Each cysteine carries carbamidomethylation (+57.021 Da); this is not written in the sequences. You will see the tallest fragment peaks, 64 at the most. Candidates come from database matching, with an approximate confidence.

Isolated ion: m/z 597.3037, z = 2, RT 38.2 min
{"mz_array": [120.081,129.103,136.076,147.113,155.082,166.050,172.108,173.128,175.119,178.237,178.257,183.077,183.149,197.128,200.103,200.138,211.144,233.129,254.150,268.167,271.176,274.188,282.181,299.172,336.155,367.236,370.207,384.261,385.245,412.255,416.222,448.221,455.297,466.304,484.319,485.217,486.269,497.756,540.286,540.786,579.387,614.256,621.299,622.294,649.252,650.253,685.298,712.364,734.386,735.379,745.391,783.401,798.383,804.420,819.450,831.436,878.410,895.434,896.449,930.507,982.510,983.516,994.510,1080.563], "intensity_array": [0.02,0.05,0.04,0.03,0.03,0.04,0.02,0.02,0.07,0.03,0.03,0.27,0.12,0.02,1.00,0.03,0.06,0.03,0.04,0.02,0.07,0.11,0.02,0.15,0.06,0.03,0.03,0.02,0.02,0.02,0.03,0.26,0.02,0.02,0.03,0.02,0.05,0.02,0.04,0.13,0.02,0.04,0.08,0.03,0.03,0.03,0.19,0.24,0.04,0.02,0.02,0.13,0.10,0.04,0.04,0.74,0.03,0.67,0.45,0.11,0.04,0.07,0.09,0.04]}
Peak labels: 175.119 is y1 +R, 485.217 is y3 +M[+15.9949]Y, 614.256 is y4 +E, 685.298 is y5 +A, 798.383 is y6 +L, 895.434 is y7 +P, 448.221 is y7^2, 994.510 is y8 +V, 497.756 is y8^2, 200.103 is b2 +AQ, 299.172 is b3 +V, 621.299 is y5-CH4SO, 734.386 is y6-CH4SO, 831.436 is y7-CH4SO, 878.410 is y7-NH3, 416.222 is y7-CH4SO^2, 930.507 is y8-CH4SO, 183.077 is b2-NH3, 172.108 is a2, 271.176 is a3, 183.149 is internal PL-CO, 197.128 is internal VP, 211.144 is internal PL, 282.181 is internal PLA, 136.076 is Y immonium
Match: AQVPLAEM[+15.9949]YR, almost certain
Mods: oxidation on M8 | Calculated monoisotopic mass: 1192.5910 Da | Precursor mass error: +1.5 ppm | Bond coverage: 7 of 9 | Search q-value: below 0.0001 | Precursor neutral mass: 1192.593 Da

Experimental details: Origin (species): Moorella thermoacetica ATCC 39073. Sample details: strain: ATCC 39073. Protein cleavage by trypsin. The peptide ions were fragmented by HCD; the mass spectrometer was Orbitrap Fusion Lumos.